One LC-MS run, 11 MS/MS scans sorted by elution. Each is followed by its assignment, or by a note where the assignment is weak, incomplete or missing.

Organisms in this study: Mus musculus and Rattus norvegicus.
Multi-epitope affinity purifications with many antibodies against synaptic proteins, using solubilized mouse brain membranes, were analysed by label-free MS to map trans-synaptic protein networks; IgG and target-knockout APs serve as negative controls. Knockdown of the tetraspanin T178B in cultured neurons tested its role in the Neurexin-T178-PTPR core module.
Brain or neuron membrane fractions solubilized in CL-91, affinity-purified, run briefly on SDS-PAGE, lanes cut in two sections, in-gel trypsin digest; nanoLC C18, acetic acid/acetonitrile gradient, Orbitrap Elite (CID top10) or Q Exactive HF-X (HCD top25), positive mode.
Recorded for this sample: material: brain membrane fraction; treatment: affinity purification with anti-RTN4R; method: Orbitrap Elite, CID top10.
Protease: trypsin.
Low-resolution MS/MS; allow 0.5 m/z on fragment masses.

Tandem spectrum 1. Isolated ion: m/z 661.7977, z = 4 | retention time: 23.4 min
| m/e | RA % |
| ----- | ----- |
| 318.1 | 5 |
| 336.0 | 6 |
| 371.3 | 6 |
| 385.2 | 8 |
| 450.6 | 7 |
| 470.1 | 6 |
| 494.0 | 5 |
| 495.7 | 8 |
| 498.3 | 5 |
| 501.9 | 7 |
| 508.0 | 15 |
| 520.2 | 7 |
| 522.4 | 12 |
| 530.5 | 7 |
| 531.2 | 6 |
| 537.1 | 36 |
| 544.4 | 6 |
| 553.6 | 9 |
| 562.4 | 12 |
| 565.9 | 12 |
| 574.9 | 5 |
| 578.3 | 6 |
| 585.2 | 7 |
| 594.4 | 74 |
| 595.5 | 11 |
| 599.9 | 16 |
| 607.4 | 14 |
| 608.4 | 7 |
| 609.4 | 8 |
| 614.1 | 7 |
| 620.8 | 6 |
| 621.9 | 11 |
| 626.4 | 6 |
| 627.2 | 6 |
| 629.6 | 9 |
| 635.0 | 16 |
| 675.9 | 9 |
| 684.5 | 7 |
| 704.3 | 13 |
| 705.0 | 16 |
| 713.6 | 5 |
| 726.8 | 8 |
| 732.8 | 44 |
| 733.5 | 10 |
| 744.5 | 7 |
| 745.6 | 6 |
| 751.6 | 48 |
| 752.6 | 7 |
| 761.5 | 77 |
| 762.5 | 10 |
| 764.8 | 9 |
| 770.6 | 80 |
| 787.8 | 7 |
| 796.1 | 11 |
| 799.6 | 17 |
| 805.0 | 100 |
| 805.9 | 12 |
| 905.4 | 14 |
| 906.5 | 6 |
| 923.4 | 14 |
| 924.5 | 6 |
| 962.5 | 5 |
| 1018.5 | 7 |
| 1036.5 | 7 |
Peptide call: [+27.9949]-YGSGGGSKGGSISGGGYGSGGGKHSSGGGSR 0.65; alternatively YGSGGGSKGGS[+27.9949]ISGGGYGSGGGKHSSGGGSR 0.05
Too few site-determining ions to place the modification firmly.
Measured neutral mass: 2643.162 Da
Peak assignments, taking the likeliest candidate: 607.4 = y7, 744.5 = y8, 522.4 = y12²⁺, 565.9 = y13²⁺, 675.9 = y15²⁺, 761.5 = y18²⁺, 805.0 = y19²⁺, 537.1 = y19³⁺, 751.6 = y27³⁺, 770.6 = y28³⁺, 799.6 = y29³⁺, 594.4 = b7, 923.4 = b11, 1036.5 = b12, 562.4 = b13²⁺, 796.1 = y19-H2O²⁺, 318.1 = b3-H2O, 1018.5 = b12-H2O, 704.3 = y16²⁺ or b8-H2O, 732.8 = y26³⁺ or y17²⁺, 905.4 = y21²⁺ or b11-H2O, 595.5 = b7 13C, 608.4 = y7 13C, 924.5 = b11 13C

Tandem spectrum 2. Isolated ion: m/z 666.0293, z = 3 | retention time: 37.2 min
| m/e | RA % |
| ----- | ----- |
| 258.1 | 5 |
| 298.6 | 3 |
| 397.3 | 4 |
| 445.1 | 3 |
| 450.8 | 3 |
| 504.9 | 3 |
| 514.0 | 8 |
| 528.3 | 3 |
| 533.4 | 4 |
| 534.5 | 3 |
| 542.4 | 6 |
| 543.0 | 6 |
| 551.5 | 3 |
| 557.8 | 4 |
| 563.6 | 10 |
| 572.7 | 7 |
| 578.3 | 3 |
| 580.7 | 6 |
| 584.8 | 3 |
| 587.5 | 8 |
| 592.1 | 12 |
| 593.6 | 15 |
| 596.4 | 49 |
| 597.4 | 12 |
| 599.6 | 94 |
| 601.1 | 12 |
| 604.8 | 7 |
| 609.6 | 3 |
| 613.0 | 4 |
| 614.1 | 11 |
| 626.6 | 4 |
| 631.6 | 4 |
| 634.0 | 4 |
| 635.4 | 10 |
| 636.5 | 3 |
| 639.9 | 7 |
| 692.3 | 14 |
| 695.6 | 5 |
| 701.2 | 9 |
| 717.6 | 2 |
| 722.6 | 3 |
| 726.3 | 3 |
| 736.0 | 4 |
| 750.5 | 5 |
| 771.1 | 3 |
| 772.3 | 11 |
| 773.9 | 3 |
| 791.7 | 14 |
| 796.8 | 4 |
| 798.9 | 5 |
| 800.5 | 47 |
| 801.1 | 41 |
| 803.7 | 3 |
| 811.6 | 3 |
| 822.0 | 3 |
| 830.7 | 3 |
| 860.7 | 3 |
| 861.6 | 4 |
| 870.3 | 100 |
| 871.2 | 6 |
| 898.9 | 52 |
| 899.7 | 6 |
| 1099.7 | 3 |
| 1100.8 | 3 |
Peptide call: AEPVPK[+57.0215]PPPETTVPPGTPK 0.10; alternatively AEPVPKPPPE[+57.0215]TTVPPGTPK 0.05; alternatively AE[+57.0215]PVPKPPPETTVPPGTPK 0.05; alternatively [+57.0215]-AEPVPKPPPETTVPPGTPK 0.05
Too few site-determining ions to place the modification firmly.
Measured neutral mass: 1995.066 Da
Peak assignments, taking the likeliest candidate: 596.4 = y6, 514.0 = y10²⁺, 800.5 = y15²⁺, 898.9 = y17²⁺, 599.6 = y17³⁺, 397.3 = b4, 1099.7 = b10, 601.1 = b11²⁺, 701.2 = b13²⁺, 578.3 = y6-H2O, 791.7 = y15-H2O²⁺, 593.6 = y17-H2O³⁺, 592.1 = b11-H2O²⁺, 692.3 = b13-H2O²⁺ or b13-NH3²⁺, 597.4 = y6 13C

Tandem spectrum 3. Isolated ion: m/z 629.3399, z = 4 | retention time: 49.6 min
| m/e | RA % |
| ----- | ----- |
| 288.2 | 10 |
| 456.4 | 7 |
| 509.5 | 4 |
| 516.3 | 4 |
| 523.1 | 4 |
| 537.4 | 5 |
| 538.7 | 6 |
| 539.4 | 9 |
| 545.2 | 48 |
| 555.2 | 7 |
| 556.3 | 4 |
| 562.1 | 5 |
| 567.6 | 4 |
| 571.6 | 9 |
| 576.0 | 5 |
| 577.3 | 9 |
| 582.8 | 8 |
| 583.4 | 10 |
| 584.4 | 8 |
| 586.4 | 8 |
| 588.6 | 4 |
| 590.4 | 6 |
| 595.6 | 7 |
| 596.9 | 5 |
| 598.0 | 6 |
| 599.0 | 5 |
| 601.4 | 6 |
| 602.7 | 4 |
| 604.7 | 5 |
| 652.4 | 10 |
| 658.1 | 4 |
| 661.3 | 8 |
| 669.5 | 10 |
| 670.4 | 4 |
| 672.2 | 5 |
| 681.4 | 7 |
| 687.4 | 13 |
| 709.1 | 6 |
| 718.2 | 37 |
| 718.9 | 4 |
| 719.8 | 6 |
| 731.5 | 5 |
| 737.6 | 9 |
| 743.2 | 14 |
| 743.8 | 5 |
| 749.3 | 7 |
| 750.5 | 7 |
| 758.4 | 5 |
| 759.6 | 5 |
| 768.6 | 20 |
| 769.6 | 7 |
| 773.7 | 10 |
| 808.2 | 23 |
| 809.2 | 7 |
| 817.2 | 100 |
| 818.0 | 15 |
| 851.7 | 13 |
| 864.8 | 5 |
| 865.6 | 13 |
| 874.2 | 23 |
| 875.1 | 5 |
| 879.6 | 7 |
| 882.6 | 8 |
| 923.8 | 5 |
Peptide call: [+27.9949]-KISVVNVNPTNIRPHSDTPEIR 0.40; alternatively K[+27.9949]ISVVNVNPTNIRPHSDTPEIR 0.25; alternatively KIS[+27.9949]VVNVNPTNIRPHSDTPEIR 0.15
Too few site-determining ions to place the modification firmly.
Measured neutral mass: 2513.330 Da
Peak assignments, taking the likeliest candidate: 288.2 = y2, 661.3 = y11²⁺, 718.2 = y12²⁺, 817.2 = y14²⁺, 545.2 = y14³⁺, 874.2 = y15²⁺, 583.4 = y15³⁺, 687.4 = y18³⁺, 456.4 = b4, 669.5 = b6, 882.6 = b8, 598.0 = b11²⁺, 808.2 = y14-H2O²⁺, 537.4 = b5-H2O, 743.2 = b20³⁺ or y20-H2O³⁺, 768.6 = y13²⁺ or b7, 670.4 = b6 13C

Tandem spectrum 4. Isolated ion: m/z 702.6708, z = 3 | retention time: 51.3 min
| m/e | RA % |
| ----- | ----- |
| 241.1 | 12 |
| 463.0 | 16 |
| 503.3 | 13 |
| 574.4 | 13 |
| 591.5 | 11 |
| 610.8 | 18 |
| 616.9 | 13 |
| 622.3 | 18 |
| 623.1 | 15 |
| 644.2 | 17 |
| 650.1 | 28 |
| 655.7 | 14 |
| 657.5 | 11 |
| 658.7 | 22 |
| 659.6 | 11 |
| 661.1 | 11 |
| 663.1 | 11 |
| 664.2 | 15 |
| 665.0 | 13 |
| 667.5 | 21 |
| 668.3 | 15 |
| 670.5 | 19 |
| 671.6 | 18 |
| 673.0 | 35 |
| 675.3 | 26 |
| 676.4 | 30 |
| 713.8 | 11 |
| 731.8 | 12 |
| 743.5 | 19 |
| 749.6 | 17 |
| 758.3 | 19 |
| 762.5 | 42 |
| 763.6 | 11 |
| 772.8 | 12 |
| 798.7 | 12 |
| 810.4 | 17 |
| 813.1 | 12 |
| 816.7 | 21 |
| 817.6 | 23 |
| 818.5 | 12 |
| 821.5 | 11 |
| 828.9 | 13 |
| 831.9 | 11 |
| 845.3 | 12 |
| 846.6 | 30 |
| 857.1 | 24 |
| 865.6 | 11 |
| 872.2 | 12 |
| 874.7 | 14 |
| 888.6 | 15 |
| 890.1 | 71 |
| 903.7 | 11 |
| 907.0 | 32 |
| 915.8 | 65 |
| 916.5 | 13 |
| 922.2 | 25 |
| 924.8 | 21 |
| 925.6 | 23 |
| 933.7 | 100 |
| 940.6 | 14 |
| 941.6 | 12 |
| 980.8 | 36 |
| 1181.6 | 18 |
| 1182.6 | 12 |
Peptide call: [+27.9949]-IVSSNDVGHDEYSTQSLVK 0.85
Molecular formula: C89H140N24O35 | Bonds covered: 9 of 18 | Measured neutral mass: 2104.991 Da | Stretches of unproven order: I1-V2, N5-V7, G8-E11, S13-T14, Q15-S16, L17-V18
Peak assignments: 574.4 = y5, 762.5 = y7, 925.6 = y8, 846.6 = y15²⁺, 890.1 = y16²⁺, 933.7 = y17²⁺, 743.5 = b7, 1181.6 = b11, 591.5 = b11²⁺, 673.0 = b12²⁺, 874.7 = b16²⁺, 980.8 = b18²⁺, 657.5 = y6-H2O, 865.6 = b16-H2O²⁺, 922.2 = b17-H2O²⁺, 763.6 = y7 13C, 1182.6 = b11 13C

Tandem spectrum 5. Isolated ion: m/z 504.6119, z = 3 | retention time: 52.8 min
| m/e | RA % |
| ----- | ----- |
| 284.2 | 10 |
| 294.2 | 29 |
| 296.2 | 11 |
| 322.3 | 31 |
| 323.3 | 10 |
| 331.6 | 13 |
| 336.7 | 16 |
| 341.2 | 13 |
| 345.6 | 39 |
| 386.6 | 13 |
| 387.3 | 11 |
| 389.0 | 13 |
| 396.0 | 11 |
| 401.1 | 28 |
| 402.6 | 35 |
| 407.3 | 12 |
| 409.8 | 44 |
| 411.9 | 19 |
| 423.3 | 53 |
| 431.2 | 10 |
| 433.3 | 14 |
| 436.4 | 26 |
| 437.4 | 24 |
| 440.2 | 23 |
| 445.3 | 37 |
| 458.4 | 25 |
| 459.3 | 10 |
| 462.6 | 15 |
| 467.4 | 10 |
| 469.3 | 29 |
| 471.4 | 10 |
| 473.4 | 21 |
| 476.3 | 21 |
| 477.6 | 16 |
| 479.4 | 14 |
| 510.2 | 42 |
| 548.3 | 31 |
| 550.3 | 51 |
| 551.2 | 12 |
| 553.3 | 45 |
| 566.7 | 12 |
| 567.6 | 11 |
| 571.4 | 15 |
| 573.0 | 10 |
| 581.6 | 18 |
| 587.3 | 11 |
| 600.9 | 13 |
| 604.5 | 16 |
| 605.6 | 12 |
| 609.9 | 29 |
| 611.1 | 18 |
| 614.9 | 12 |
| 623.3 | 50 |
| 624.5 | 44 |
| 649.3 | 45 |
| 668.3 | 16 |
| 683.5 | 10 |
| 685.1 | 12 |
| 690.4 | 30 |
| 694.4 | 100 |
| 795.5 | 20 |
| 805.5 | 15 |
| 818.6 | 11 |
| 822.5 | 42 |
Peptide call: [+27.9949]-KHISPVQALSEFK 0.40; alternatively K[+27.9949]HISPVQALSEFK 0.25; alternatively KHIS[+27.9949]PVQALSEFK 0.05
Too few site-determining ions to place the modification firmly.
Measured neutral mass: 1510.814 Da
Peak assignments, taking the likeliest candidate: 423.3 = y3, 510.2 = y4, 623.3 = y5, 694.4 = y6, 822.5 = y7, 411.9 = y7²⁺, 553.3 = y10²⁺, 407.3 = b3, 296.2 = b5²⁺, 690.4 = b6, 345.6 = b6²⁺, 409.8 = b7²⁺, 445.3 = b8²⁺, 683.5 = b12²⁺, 476.3 = b4-H2O, 294.2 = y2 or b2, 609.9 = y11²⁺ or b11²⁺

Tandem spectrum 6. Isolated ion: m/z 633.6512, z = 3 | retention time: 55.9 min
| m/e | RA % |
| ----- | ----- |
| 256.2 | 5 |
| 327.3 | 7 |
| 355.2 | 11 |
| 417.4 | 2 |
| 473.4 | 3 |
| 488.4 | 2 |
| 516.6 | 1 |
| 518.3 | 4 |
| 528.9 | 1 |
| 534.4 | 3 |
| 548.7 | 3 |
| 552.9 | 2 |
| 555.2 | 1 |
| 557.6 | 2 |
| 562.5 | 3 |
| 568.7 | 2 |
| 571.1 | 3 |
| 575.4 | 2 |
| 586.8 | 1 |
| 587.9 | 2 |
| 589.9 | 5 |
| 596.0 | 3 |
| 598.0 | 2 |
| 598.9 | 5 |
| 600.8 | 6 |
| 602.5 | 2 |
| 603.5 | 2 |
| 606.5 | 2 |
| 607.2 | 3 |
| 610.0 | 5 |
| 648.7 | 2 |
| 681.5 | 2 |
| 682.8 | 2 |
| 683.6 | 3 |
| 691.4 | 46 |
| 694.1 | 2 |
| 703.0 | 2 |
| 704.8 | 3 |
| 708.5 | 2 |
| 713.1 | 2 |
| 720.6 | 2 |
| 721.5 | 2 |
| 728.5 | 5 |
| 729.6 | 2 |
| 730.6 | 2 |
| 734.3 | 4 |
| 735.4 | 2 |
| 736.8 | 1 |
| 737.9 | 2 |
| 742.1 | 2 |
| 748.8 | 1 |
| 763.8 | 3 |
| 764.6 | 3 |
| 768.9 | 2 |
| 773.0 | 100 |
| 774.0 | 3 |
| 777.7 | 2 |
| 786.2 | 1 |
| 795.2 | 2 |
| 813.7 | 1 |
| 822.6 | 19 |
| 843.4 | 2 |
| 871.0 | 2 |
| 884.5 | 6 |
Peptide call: [+27.9949]-INVYYNEAAGNKYVPR 0.85
Molecular formula: C86H127N23O26 | Bonds covered: 7 of 15 | Measured neutral mass: 1897.932 Da | Stretches of unproven order: I1-N2, A8-K12, Y13-R16
Peak assignments: 534.4 = y4, 488.4 = y9²⁺, 552.9 = y10²⁺, 610.0 = y11²⁺, 691.4 = y12²⁺, 773.0 = y13²⁺, 822.6 = y14²⁺, 256.2 = b2, 355.2 = b3, 518.3 = b4, 327.3 = a3

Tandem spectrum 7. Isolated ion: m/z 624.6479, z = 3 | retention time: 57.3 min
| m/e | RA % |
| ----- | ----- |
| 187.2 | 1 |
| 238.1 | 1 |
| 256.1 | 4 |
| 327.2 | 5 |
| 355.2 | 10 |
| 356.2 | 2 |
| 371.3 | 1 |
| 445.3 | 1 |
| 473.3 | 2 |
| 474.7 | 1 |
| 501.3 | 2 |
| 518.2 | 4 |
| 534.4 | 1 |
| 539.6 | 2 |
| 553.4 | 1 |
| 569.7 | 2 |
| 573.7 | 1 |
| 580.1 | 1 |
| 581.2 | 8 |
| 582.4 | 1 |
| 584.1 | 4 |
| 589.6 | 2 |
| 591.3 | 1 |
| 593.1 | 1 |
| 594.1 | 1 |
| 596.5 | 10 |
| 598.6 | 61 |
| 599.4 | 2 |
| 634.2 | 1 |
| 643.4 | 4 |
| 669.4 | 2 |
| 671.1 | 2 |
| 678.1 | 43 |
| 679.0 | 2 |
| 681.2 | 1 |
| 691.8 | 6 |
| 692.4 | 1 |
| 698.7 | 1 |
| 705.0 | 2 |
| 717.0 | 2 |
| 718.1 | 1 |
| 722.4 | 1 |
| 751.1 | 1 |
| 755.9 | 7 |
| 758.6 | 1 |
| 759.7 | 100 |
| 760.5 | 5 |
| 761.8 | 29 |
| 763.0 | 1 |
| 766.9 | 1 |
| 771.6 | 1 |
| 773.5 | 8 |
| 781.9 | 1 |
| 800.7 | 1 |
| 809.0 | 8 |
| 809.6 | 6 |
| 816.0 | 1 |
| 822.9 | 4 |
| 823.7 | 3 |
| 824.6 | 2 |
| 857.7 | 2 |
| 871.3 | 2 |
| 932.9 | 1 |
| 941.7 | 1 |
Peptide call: [+27.9949]-INVYYNEATGGKYVPR 0.80
Measured neutral mass: 1870.922 Da
Peak assignments: 596.5 = y11²⁺, 678.1 = y12²⁺, 759.7 = y13²⁺, 809.0 = y14²⁺, 256.1 = b2, 355.2 = b3, 518.2 = b4, 327.2 = a3, 356.2 = b3 13C

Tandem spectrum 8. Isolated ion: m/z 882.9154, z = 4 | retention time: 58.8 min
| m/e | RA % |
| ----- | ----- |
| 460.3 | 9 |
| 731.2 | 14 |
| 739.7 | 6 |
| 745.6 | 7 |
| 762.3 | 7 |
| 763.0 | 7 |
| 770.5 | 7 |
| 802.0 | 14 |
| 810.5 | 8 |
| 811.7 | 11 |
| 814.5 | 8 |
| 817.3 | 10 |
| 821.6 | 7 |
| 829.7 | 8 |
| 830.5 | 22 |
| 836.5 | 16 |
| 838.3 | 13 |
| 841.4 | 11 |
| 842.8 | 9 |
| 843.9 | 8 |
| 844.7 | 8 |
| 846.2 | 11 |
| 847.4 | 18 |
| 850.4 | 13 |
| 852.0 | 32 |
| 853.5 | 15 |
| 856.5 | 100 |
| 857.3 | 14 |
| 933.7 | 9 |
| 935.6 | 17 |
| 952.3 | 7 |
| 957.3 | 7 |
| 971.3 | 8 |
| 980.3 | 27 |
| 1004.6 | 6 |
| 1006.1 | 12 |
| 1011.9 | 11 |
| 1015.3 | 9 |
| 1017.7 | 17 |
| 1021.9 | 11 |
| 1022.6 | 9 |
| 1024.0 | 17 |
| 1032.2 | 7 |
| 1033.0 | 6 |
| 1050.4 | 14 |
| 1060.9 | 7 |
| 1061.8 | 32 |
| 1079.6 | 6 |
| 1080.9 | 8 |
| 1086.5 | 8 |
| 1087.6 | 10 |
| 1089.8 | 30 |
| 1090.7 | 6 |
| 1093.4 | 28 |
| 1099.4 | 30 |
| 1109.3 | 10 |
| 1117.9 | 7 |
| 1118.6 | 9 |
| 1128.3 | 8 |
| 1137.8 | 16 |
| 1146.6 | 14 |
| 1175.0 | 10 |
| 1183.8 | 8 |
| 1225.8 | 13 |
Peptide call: KESESC[+57.0215]DC[+57.0215]LQGFQLTH[+57.0215]SLGGGTGSGM[+15.9949]GTLLISK 0.45
Measured neutral mass: 3527.632 Da
Peak assignments: 460.3 = y4, 935.6 = y9, 1022.6 = y10, 1079.6 = y11, 1089.8 = b18²⁺, 1175.0 = b21²⁺, 1225.8 = b22²⁺, 933.7 = b26³⁺, 1061.8 = b30³⁺, 1099.4 = b31³⁺, 1004.6 = y10-H2O, 836.5 = b7 or b23³⁺, 1024.0 = b17-H2O²⁺ or b29³⁺, 1137.8 = b20-H2O²⁺ or y23-H2O²⁺, 1146.6 = b20²⁺ or y23²⁺

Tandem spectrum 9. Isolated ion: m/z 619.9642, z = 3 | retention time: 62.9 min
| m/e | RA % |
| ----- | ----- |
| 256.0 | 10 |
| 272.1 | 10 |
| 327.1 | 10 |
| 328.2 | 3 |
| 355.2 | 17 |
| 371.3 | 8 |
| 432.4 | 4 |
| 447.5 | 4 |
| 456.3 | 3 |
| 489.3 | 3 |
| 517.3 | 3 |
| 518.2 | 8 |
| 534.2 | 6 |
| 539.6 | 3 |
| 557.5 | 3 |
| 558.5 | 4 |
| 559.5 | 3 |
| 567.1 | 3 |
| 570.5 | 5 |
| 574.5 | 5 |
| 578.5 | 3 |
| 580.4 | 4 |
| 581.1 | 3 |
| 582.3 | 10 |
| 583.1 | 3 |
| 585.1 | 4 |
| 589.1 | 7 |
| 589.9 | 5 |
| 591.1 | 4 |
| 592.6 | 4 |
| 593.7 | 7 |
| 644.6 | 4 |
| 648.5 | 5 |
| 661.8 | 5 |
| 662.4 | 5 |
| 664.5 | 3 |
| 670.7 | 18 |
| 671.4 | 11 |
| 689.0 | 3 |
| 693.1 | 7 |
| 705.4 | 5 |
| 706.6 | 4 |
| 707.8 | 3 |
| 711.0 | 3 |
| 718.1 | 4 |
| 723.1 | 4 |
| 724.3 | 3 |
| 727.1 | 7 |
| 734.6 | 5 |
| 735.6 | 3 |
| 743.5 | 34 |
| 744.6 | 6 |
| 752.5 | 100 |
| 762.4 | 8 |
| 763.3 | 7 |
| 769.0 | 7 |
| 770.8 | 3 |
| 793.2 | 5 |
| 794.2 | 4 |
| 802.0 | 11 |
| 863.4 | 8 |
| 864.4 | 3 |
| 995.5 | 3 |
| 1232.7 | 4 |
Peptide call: [+27.9949]-INVYYNEATGGNYVPR 0.85
Molecular formula: C83H120N22O27 | Bonds covered: 10 of 15 | Measured neutral mass: 1856.871 Da | Stretches of unproven order: I1-N2, Y5-A8, P15-R16
Peak assignments: 272.1 = y2, 371.3 = y3, 534.2 = y4, 648.5 = y5, 705.4 = y6, 762.4 = y7, 863.4 = y8, 432.4 = y8²⁺, 670.7 = y12²⁺, 752.5 = y13²⁺, 802.0 = y14²⁺, 256.0 = b2, 355.2 = b3, 518.2 = b4, 995.5 = b8, 517.3 = y4-NH3, 327.1 = a3, 864.4 = y8 13C

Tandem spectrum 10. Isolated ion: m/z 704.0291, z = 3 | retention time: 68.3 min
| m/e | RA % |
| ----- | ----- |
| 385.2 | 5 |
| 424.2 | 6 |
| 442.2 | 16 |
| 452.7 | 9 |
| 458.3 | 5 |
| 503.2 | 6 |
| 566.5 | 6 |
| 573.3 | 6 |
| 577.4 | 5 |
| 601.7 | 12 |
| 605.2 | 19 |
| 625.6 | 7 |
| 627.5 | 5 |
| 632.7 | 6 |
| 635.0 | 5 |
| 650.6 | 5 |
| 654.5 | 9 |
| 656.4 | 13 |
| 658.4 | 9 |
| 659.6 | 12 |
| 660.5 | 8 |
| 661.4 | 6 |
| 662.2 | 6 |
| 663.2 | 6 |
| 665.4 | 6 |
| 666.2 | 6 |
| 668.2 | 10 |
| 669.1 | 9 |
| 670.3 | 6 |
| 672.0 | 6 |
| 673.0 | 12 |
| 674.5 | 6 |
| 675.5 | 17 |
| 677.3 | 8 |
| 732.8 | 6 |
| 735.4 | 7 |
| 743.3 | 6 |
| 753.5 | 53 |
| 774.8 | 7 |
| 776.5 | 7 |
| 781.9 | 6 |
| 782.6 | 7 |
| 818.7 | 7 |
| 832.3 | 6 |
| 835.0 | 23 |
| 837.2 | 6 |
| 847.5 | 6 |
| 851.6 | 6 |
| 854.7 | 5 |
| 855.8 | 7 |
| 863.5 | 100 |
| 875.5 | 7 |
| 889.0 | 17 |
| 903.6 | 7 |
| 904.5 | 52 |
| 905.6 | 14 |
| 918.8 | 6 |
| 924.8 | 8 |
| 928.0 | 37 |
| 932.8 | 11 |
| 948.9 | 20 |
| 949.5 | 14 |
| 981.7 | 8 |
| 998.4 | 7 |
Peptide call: [+27.9949]-NLEGYVGFANLPNQVYRK 0.40
Measured neutral mass: 2109.065 Da
Peak assignments: 452.7 = y7²⁺, 566.5 = y9²⁺, 601.7 = y10²⁺, 753.5 = y13²⁺, 835.0 = y14²⁺, 863.5 = y15²⁺, 928.0 = y16²⁺, 385.2 = b3, 442.2 = b4, 605.2 = b5, 424.2 = b4-H2O, 743.3 = b7-H2O, 675.5 = y11²⁺ or y5-H2O, 904.5 = y7 or b16²⁺

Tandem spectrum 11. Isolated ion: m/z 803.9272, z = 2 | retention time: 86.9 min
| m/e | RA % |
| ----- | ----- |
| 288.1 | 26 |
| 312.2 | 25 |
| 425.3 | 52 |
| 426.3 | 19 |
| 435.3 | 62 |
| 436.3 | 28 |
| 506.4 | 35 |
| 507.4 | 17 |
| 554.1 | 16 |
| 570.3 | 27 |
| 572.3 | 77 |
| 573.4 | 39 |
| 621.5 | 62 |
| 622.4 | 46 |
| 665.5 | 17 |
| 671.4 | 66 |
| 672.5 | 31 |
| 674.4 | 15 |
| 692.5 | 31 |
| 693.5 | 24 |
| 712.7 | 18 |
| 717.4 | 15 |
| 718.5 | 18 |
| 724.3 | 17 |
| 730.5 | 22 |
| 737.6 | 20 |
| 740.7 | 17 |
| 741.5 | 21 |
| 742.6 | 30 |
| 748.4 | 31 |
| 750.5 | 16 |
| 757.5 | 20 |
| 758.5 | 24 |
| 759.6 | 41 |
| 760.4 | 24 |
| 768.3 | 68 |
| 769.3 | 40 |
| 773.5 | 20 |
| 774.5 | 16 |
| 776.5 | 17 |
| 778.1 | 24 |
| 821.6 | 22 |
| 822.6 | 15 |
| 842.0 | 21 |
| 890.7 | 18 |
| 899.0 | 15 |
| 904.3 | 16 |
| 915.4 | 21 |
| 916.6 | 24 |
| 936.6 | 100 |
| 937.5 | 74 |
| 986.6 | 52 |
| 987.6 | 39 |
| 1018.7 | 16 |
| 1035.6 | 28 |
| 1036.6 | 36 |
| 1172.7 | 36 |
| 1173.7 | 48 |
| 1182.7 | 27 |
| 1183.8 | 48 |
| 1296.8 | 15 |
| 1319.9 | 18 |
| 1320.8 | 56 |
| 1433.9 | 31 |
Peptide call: [+27.9949]-GLLLFVDEADAFLR 0.85
Molecular formula: C75H115N17O22 | Bonds covered: 8 of 13 | Measured neutral mass: 1605.840 Da | Stretches of unproven order: G1-L3, D7-E8, F12-R14
Peak assignments: 435.3 = y3, 506.4 = y4, 621.5 = y5, 692.5 = y6, 936.6 = y8, 1035.6 = y9, 1182.7 = y10, 312.2 = b3, 425.3 = b4, 572.3 = b5, 671.4 = b6, 915.4 = b8, 986.6 = b9, 1172.7 = b11, 674.4 = y6-H2O, 426.3 = b4 13C, 573.4 = b5 13C, 672.5 = b6 13C, 937.5 = y8 13C, 987.6 = b9 13C